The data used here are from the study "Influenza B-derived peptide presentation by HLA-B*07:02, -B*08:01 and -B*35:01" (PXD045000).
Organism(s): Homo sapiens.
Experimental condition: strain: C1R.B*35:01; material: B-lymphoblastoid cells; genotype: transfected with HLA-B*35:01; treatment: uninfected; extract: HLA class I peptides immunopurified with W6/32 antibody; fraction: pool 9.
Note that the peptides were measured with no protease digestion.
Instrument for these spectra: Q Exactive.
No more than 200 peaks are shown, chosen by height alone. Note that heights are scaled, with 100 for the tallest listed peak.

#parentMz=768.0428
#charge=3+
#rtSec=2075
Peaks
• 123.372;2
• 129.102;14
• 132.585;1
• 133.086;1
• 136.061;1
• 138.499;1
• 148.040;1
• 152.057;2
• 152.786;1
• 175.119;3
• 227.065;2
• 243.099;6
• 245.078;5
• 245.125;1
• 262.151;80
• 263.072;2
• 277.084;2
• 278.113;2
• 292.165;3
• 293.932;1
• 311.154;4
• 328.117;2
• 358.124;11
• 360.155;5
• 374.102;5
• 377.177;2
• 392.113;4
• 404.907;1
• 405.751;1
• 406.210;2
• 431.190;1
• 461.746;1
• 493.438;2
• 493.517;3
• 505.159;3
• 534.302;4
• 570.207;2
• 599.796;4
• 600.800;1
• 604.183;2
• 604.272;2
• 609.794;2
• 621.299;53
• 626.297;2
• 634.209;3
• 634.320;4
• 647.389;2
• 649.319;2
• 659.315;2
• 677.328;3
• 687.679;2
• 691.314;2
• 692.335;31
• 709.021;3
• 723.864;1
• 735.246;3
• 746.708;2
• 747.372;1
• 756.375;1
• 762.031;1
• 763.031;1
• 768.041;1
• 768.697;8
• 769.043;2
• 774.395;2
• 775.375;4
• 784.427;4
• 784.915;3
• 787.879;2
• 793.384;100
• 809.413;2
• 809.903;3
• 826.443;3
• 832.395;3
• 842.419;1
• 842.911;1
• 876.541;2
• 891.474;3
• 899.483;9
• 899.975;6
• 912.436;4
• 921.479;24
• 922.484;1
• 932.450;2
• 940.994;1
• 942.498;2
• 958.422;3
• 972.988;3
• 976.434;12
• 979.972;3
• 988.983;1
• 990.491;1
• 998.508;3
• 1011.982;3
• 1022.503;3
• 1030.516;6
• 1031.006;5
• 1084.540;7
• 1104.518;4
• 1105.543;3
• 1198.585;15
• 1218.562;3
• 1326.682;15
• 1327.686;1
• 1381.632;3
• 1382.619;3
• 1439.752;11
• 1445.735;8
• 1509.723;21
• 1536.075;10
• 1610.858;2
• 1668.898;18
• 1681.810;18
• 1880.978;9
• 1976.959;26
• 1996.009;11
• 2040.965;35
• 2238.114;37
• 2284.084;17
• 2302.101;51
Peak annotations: {"175.119": "y1", "227.065": "internal ED-H2O", "243.099": "b2", "245.078": "internal ED", "245.125": "y2-NH3", "262.151": "y2", "263.072": "internal DM[Oxidation]", "277.084": "internal M[Oxidation]E", "278.113": "internal NY", "292.165": "internal YK", "311.154": "y5++", "358.124": "b3", "360.155": "y3-NH3", "374.102": "internal EDM[Oxidation]-H2O", "377.177": "y3", "392.113": "internal EDM[Oxidation]", "406.210": "internal KNY", "431.190": "internal APFD", "505.159": "b4", "534.302": "internal KNYK", "570.207": "b5-CH4SO", "599.796": "y10++", "604.272": "y5-NH3", "609.794": "b10++", "621.299": "y5", "634.209": "b5", "691.314": "b11++", "692.335": "y6", "735.246": "b6", "746.708": "precursor-CH4SO+++", "762.031": "precursor-H2O+++", "768.041": "precursor+++", "775.375": "y7-H2O", "784.427": "y13++", "793.384": "y7", "826.443": "y14-NH3++", "832.395": "b14-H2O++", "899.483": "y15++", "912.436": "b8-CH4SO", "921.479": "y8", "922.484": "y8 isotope", "940.994": "y16-CH4SO++", "958.422": "b8-H2O", "972.988": "y16++", "976.434": "b8", "998.508": "y17-CH4SO++", "1011.982": "b17-H2O++", "1030.516": "y17++", "1084.540": "y9", "1104.518": "b9", "1198.585": "y10", "1218.562": "b10", "1326.682": "y11", "1327.686": "y11 isotope", "1381.632": "b11", "1439.752": "y12", "1445.735": "b12-CH4SO", "1509.723": "b12", "1668.898": "y14", "1681.810": "b14", "1880.978": "y16-CH4SO", "1976.959": "b17-CH4SO", "1996.009": "y17-CH4SO", "2040.965": "b17", "2302.101": "precursor"}
Candidate: [Acetyl]-AEDM[Oxidation]ETKIKNYKTAPFDSR
Chance of being right: 99%
Monoisotopic mass: 2301.0947 Da
Error: +5.1 ppm
Intensity explained: 79%
Neutral mass: 2301.107 Da